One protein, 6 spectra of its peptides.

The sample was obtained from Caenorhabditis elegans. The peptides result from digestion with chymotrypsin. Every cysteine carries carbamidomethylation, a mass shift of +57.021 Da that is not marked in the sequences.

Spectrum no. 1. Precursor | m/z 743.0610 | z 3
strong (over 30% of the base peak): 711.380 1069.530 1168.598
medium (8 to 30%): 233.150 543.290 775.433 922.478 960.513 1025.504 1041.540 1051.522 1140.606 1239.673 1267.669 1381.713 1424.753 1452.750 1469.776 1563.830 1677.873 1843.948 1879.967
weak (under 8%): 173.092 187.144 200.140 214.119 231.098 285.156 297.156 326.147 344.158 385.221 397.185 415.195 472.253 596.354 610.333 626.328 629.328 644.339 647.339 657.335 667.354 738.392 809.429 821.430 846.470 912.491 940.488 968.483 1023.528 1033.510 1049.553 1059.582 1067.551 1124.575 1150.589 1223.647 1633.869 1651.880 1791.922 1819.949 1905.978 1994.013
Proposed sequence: TPRIQDAGTEVVNAKAGAGSATL
Assignment confidence: 99%
Matched peaks: {"y2": 233.150, "y8": 647.339, "y9": 775.433, "y10": 846.470, "y11": 960.513, "y12": 1059.582, "b5": 596.354, "b6": 711.380, "b9": 940.488, "b10": 1069.530, "b11": 1168.598, "b12": 1267.669, "b13": 1381.713, "b14": 1452.750, "b16": 1651.880, "y8-H2O": 629.328, "b8-H2O": 821.430, "b9-H2O": 922.478, "b10-H2O": 1051.522, "b11-H2O": 1150.589, "b15-NH3": 1563.830, "b16-H2O": 1633.869, "b19-NH3": 1819.949, "b20-H2O": 1905.978, "a9": 912.491, "a10": 1041.540, "a11": 1140.606, "a12": 1239.673, "a14": 1424.753, "int(AT)": 173.092, "int(AK)": 200.140, "int(VN)": 214.119, "int(TE)": 231.098, "int(VNA)": 285.156, "int(NAKA)": 385.221, "int(PRIQD)": 610.333}

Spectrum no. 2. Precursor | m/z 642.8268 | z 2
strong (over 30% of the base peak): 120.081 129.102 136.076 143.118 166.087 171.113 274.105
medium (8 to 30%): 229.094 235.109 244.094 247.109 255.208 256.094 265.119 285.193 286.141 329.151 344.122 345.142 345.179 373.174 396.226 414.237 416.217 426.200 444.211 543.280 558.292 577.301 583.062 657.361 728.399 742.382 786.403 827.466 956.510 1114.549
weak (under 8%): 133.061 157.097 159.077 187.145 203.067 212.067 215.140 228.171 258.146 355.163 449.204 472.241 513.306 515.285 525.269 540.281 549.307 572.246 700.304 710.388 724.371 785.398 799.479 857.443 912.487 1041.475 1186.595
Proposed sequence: VASDAVKGVEYF
Assignment confidence: 99%
Matched peaks: {"y1": 166.087, "y2": 329.151, "y6": 742.382, "y8": 912.487, "y10": 1114.549, "b2": 171.113, "b3": 258.146, "b4": 373.174, "b5": 444.211, "b6": 543.280, "b8": 728.399, "b9": 827.466, "b9(2+)": 414.237, "b10": 956.510, "y6-H2O": 724.371, "b4-H2O": 355.163, "b5-H2O": 426.200, "b6-H2O": 525.269, "b8-H2O": 710.388, "a2": 143.118, "a4": 345.179, "a5": 416.217, "a6": 515.285, "int(GV-CO)": 129.102, "int(GV)": 157.097, "int(AS)": 159.077, "int(SD)": 203.067, "int(VK)": 228.171, "int(ASD-H2O)": 256.094, "int(ASD)": 274.105, "int(VKG)": 285.193, "int(DAV)": 286.141, "int(ASDA)": 345.142, "int(GVEY)": 449.204, "imm(F)": 120.081, "imm(Y)": 136.076}

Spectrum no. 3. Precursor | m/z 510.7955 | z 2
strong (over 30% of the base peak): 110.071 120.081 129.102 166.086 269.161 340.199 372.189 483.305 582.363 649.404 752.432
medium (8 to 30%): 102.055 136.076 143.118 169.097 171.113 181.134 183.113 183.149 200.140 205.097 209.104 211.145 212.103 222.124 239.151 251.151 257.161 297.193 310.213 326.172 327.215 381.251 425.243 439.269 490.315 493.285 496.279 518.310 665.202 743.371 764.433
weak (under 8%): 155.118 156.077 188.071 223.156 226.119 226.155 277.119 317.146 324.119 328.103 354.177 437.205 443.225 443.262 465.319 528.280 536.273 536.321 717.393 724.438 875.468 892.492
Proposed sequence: KQDPLVAHL
Assignment confidence: 99%
Matched peaks: {"y2": 269.161, "y3": 340.199, "y4": 439.269, "y6": 649.404, "y7": 764.433, "y8": 892.492, "b2": 257.161, "b3": 372.189, "b7": 752.432, "y2-H2O": 251.151, "y8-NH3": 875.468, "b2-H2O": 239.151, "b3-H2O": 354.177, "b4-H2O(2+)": 226.119, "a7": 724.438, "int(PLV)": 310.213, "int(DPL)": 326.172, "int(PLVA)": 381.251, "int(DPLV)": 425.243, "int(PLVAH)": 518.310, "imm(H)": 110.071}

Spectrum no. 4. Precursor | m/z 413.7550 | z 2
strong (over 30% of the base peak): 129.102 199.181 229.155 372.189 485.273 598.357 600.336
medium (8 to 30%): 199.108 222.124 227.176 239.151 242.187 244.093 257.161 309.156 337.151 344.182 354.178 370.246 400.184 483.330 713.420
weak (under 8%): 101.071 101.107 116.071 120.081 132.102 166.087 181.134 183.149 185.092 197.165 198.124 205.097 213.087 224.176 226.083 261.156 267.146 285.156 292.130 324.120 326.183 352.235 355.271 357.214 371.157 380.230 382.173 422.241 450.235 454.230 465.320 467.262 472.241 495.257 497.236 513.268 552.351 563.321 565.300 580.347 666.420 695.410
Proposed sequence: LLKQDPL
Assignment confidence: 99%
Matched peaks: {"y1": 132.102, "y2": 229.155, "y3": 344.182, "y4": 472.241, "y5": 600.336, "y6": 713.420, "y6(2+)": 357.214, "b2": 227.176, "b3": 355.271, "b4": 483.330, "b5": 598.357, "b6": 695.410, "y4-H2O": 454.230, "b4-H2O": 465.320, "b5-H2O": 580.347, "a2": 199.181, "int(DP-CO)": 185.092, "int(DP)": 213.087, "int(LK)": 242.187, "int(QD)": 244.093, "int(KQ)": 257.161, "int(LKQ)": 370.246, "int(KQD)": 372.189, "int(LKQD)": 485.273, "imm(Q)": 101.071, "imm(K)": 101.107}

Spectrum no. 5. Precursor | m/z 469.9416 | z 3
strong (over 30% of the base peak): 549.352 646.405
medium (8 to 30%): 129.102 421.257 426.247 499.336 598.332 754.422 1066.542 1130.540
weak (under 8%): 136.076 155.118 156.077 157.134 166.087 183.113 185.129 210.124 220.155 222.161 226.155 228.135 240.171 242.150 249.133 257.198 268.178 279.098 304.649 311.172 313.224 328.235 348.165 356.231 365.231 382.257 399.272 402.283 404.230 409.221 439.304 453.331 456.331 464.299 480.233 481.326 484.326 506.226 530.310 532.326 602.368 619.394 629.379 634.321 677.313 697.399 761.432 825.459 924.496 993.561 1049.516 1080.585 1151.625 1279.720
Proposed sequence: KKAGVYDPKRVF
Assignment confidence: 99%
Matched peaks: {"y1": 166.087, "y3": 421.257, "y4": 549.352, "y5": 646.405, "y6": 761.432, "y7": 924.496, "y9": 1080.585, "y10": 1151.625, "y11": 1279.720, "b2": 257.198, "b2(2+)": 129.102, "b3": 328.235, "b5": 484.326, "y3-NH3": 404.230, "y4-NH3": 532.326, "b2-NH3": 240.171, "b6-H2O": 629.379, "a5": 456.331, "int(PK)": 226.155, "int(AGV)": 228.135, "int(YD)": 279.098, "int(KAGV)": 356.231, "int(PKR)": 382.257, "int(PKRV)": 481.326, "imm(Y)": 136.076}

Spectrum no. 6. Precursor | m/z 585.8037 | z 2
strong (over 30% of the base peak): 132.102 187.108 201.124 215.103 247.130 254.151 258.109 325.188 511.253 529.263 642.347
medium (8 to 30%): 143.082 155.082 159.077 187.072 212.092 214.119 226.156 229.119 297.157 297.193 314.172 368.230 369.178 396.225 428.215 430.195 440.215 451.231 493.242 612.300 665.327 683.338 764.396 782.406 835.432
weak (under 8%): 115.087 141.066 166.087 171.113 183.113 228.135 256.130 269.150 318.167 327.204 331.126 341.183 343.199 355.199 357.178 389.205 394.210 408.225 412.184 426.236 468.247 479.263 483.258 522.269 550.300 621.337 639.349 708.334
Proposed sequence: DVVNTPGVAADL
Assignment confidence: 99%
Matched peaks: {"y1": 132.102, "y2": 247.130, "y3": 318.167, "y4": 389.205, "y7": 642.347, "b2": 215.103, "b3": 314.172, "b4": 428.215, "b5": 529.263, "b7": 683.338, "b8": 782.406, "y2-H2O": 229.119, "b5-H2O": 511.253, "b7-H2O": 665.327, "b8-H2O": 764.396, "b9-H2O": 835.432, "a2": 187.108, "int(AA-CO)": 115.087, "int(AA)": 143.082, "int(PG)": 155.082, "int(AD-CO)": 159.077, "int(VA)": 171.113, "int(AD)": 187.072, "int(VN)": 214.119, "int(GVA)": 228.135, "int(PGV)": 254.151, "int(TPG)": 256.130, "int(AAD)": 258.109, "int(PGVA)": 325.188, "int(TPGV)": 355.199, "int(VAAD)": 357.178, "int(PGVAA)": 396.225}

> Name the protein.
Malate dehydrogenase, mitochondrial (mdh-2, O02640).

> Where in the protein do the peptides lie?
LLKQDPL (47-53), KQDPLVAHL (49-57), DVVNTPGVAADL (61-72), KKAGVYDPKRVF (160-171), TPRIQDAGTEVVNAKAGAGSATL (231-253), VASDAVKGVEYF (281-292).

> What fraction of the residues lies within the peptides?
70 of 341 amino acid residues (21%).